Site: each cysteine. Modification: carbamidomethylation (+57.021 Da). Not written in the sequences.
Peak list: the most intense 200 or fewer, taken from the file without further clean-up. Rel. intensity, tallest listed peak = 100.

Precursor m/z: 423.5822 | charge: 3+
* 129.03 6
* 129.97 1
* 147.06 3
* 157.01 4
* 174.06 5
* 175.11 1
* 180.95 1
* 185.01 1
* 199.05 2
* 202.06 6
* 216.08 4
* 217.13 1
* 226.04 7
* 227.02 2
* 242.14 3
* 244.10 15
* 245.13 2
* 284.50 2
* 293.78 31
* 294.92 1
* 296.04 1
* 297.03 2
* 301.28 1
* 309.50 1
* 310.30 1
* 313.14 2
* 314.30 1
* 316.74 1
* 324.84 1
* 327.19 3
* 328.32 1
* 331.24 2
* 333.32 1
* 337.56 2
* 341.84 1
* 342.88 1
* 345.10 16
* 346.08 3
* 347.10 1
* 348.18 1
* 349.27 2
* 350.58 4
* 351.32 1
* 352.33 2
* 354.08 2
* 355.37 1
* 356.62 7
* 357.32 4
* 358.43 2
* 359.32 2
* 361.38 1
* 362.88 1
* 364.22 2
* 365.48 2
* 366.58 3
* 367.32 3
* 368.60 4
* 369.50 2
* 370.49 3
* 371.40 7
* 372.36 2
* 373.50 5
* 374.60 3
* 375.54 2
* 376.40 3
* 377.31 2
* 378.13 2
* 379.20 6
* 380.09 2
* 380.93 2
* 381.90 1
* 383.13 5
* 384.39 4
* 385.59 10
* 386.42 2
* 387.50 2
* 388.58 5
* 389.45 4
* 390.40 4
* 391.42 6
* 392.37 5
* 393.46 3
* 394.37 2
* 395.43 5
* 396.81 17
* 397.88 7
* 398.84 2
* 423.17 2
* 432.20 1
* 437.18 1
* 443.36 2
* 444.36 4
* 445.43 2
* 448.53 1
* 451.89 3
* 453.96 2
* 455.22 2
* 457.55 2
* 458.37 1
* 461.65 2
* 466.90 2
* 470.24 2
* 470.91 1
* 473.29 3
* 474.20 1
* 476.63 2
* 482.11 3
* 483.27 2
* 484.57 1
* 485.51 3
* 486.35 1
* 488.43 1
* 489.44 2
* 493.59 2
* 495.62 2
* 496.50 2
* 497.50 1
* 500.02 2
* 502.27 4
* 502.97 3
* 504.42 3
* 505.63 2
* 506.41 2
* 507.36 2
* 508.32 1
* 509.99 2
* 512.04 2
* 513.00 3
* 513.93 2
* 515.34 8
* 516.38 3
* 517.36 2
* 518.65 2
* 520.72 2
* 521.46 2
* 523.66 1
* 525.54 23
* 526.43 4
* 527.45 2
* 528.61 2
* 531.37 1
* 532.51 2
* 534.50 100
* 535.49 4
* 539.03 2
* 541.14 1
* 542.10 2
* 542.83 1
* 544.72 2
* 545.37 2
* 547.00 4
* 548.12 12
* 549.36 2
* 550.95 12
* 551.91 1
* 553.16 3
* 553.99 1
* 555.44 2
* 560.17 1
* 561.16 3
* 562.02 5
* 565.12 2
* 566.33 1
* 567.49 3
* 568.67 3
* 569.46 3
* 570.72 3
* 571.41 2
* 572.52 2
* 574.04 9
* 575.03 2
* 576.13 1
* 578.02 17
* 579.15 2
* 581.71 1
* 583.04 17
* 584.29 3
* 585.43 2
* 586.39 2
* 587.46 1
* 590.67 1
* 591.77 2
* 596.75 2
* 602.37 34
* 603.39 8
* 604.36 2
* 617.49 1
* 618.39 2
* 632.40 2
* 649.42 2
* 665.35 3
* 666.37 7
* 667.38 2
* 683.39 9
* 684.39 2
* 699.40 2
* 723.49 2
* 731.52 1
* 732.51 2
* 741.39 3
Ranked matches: {"NSPIRDIKPTK": 0.98}
Calculated mass: 1267.7248 Da
Matched intensity: 28%
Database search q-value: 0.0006
Taxon: Saccharomyces cerevisiae
Precursor neutral mass: 1267.725 Da
Residues whose order the peaks leave open: P3-D6, P9-T10
Fragment annotation:
* 147.06 = y1
* 202.06 = b2
* 293.78 = y5^2+
* 345.10 = y3
* 385.59 = y10^3+
* 473.29 = y4
* 525.54 = y9-H2O^2+
* 534.50 = y9^2+
* 578.02 = y10^2+
* 683.39 = b6
* 684.39 = b6 isotope

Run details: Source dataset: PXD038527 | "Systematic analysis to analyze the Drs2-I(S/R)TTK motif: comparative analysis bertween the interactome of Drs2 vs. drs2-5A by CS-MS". This sample is of Saccharomyces cerevisiae origin. Experimental condition: material: cells; treatment: DSSO crosslinking 2.5 mM; extract: GFP-Trap pull-down. Digestion enzyme: trypsin. Run on LTQ Orbitrap Velos, fragmented with CID. Fragment tolerance: 0.5 m/z.